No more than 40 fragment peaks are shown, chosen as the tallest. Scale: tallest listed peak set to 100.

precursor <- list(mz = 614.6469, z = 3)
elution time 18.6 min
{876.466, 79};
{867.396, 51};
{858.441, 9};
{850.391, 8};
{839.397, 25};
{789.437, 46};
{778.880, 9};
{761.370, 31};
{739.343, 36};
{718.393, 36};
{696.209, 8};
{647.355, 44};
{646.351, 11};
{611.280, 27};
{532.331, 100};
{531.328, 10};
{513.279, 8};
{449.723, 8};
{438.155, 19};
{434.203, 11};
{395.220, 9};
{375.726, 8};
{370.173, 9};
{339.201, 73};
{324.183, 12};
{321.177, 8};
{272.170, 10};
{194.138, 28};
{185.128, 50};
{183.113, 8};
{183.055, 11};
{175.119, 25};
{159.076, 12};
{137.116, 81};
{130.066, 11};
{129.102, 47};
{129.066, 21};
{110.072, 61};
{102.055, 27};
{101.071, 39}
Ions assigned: 185.13: y1 +R(+10); 339.20: y3 +PG; 532.33: y5 +GK(+8); 647.36: y6 +D; 324.18: y6++; 718.39: y7 +A; 789.44: y8 +A; 395.22: y8++; 876.47: y9 +S; 611.28: b4; 739.34: b5 +Q; 370.17: b5++; 867.40: b6 +Q; 434.20: b6++; 102.06: a1; 839.40: a6; 159.08: int. SA; 194.14: int. GK(+8); 101.07: immonium Q
Possible identities:
1) ER(+10)WEQQVSAADGK(+8)PGR(+10) (99%)
Modifications: a heavy SILAC label on R2, a heavy SILAC label on K13 and a heavy SILAC label on R16
Precursor error: +0.8 ppm
Matched intensity: 63%
Bonds covered: 10 of 15
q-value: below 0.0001
Protein match: BCL-6 corepressor (BCOR, Q6W2J9)
Organism: Homo sapiens
Neutral mass: 1840.919 Da

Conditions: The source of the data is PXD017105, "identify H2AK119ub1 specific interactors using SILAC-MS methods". Sampled organism(s): Homo sapiens. SILAC-labelled 293T nuclear extract; pull-down with biotinylated H2A or H2AK119ub1 mononucleosomes on streptavidin beads; light and heavy eluates combined, in-gel digested; nano-LC-MS/MS on Easy nLC 1000 with Q Exactive. Conditions of this sample: strain: HEK293T; material: nuclear extract pull-down; extract: mononucleosome pull-down, in-gel digest; bait: H2AK119ub1 mononucleosome and unmodified H2A mononucleosome mixed. The proteins underwent trypsin digestion. The instrument was Q Exactive, and the fragmentation method was HCD.